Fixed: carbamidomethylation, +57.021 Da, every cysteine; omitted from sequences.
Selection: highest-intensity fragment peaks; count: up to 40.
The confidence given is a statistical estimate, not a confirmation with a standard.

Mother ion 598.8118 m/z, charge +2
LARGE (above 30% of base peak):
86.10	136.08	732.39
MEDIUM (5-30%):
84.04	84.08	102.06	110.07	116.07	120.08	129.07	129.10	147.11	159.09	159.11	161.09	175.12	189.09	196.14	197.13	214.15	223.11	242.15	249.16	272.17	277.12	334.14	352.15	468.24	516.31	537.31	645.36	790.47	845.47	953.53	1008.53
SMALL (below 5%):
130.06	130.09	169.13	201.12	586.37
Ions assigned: y1 at 175.12; y4 at 516.31; y5 at 645.36; y6 at 732.39; y7 at 845.47; y8 at 1008.53; b2 at 189.09; b3 at 352.15; b3-H2O at 334.14; a2 at 161.09; internal LS at 201.12; immonium E-H2O at 84.04; immonium L/I at 86.10; immonium E at 102.06; immonium Y at 136.08
Peptide: TSYLSELIDR
Confidence: 99%
Other contenders: n/a
Modifications: none; Elemental formula: C52H85N13O19; Share of listed intensity explained: 63%; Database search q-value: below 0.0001; Taxon: Dicentrarchus labrax; Precursor neutral mass: 1195.609 Da; Order not shown by the fragments: T1-S2, L7-D9

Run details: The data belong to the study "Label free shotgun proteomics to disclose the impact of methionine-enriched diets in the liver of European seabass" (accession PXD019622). Sample from Dicentrarchus labrax. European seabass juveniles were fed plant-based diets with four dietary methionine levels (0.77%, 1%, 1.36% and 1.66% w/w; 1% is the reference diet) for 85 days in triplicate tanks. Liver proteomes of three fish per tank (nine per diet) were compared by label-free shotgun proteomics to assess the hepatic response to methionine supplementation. Recorded for this sample: material: liver; time: 85 days of feeding. The proteins had been digested by trypsin. Acquisition was done on Q Exactive.